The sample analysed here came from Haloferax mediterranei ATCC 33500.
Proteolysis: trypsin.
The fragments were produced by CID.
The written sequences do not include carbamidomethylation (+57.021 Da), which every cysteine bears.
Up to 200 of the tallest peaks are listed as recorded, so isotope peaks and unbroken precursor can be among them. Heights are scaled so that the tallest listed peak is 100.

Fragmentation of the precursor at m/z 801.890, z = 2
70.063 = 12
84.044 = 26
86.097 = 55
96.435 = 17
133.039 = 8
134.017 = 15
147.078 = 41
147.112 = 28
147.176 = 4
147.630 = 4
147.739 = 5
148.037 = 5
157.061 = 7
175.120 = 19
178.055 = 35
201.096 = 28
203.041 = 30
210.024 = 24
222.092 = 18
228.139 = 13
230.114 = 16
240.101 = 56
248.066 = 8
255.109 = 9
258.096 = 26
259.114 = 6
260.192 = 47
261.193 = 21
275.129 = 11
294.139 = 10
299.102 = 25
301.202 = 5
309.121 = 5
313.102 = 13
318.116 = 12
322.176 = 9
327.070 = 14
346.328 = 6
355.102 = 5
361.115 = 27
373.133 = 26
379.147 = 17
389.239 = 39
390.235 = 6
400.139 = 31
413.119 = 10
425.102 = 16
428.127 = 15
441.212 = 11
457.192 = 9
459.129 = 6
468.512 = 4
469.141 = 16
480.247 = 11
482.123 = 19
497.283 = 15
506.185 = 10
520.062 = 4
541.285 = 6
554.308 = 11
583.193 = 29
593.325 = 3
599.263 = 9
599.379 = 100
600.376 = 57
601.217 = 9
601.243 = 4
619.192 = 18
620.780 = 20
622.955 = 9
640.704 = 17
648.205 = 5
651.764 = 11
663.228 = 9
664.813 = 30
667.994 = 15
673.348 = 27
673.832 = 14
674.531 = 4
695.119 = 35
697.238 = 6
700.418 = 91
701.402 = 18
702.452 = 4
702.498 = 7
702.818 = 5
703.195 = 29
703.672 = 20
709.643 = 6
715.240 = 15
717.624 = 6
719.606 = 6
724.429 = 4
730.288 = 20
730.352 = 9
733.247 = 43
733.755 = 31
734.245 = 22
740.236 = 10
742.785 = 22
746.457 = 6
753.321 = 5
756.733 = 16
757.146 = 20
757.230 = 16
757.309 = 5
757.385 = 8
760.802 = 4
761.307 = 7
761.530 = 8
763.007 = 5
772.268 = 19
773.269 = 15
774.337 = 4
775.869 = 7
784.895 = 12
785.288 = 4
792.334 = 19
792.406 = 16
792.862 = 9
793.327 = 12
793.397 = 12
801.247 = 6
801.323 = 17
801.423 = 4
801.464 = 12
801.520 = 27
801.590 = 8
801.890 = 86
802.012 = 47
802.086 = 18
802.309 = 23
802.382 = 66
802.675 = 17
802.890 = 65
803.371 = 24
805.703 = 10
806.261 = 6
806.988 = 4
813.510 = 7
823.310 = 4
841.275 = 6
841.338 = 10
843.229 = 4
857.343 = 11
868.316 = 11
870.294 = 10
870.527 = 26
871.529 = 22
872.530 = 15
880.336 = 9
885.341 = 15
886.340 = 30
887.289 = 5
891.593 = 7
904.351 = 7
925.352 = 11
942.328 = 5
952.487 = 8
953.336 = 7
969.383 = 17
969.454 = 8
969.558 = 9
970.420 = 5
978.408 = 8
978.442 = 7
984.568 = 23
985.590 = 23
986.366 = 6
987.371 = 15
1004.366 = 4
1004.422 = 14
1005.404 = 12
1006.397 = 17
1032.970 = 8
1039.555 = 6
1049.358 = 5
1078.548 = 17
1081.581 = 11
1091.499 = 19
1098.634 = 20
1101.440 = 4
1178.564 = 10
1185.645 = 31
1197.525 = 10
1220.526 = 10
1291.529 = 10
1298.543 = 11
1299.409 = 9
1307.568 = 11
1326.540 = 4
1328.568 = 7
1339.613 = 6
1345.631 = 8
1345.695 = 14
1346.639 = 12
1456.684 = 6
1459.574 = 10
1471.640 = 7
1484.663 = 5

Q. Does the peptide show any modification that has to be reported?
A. No, none to report.

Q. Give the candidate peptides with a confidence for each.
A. {"EQCSNNGITPLELK": 0.99}

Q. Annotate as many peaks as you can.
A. 70.063 -> imm(P) | 84.044 -> imm(E-H2O) | 86.097 -> imm(L/I) | 147.112 -> y1 | 230.114 -> a2 | 240.101 -> b2-H2O | 260.192 -> y2 | 389.239 -> y3 | 593.325 -> y11++ | 599.379 -> y5 | 673.348 -> y12++ | 700.418 -> y6 | 715.240 -> b6-H2O | 733.247 -> b6 | 734.245 -> b6 isotope | 772.268 -> b7-H2O | 773.269 -> b7-H2O isotope | 801.890 -> p++ | 813.510 -> y7 | 870.527 -> y8 | 871.529 -> y8 isotope | 872.530 -> y8 2nd isotope | 885.341 -> b8-H2O | 886.340 -> b8-NH3 | 984.568 -> y9 | 987.371 -> b9-NH3 | 1004.422 -> b9 | 1081.581 -> y10-NH3 | 1098.634 -> y10 | 1101.440 -> b10 | 1185.645 -> y11 | 1197.525 -> b11-NH3 | 1326.540 -> b12-NH3 | 1345.695 -> y12 | 1456.684 -> b13

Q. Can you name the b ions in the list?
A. b6, b9, b10 and b13.

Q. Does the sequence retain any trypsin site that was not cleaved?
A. No missed sites.

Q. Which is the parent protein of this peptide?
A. Phosphate ABC transporter periplasmic substrate-binding protein (pstS2, I3R759), residues 123 to 136.